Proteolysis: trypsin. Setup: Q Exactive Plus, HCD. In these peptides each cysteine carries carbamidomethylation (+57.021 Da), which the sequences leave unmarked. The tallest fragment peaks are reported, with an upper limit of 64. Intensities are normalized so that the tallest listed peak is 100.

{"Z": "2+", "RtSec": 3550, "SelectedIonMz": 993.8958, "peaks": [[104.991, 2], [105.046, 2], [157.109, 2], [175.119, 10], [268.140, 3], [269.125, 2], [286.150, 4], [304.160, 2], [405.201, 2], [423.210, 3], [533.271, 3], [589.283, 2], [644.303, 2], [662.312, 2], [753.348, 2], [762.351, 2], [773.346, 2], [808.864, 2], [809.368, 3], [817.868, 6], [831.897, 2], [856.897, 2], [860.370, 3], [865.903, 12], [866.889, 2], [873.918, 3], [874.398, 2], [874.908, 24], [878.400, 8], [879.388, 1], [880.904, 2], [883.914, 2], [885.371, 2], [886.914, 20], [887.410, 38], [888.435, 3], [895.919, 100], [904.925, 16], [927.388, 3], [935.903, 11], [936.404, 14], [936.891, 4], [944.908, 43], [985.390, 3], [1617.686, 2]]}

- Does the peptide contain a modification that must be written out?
  Yes, report phosphorylation on S5 and phosphorylation on S8.

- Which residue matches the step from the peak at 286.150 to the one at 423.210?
  The distance between the peaks is 137.060, which fits the residue mass of histidine (H), 137.059.

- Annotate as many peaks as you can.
  157.11 (y1-H2O), 175.12 (y1), 268.14 (b2-H2O), 269.13 (b2-NH3), 286.15 (b2), 304.16 (y2), 405.20 (b3-H2O), 423.21 (b3), 533.27 (y4), 589.28 (b5-H3PO4), 644.30 (y5-H2O), 662.31 (y5), 773.35 (y6-H2O), 860.37 (y7-H3PO4), 944.91 (precursor-H3PO4++), 985.39 (precursor-NH3++)

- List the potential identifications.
  - ERHPS[+79.9663]WRS[+79.9663]EETQER | 0.98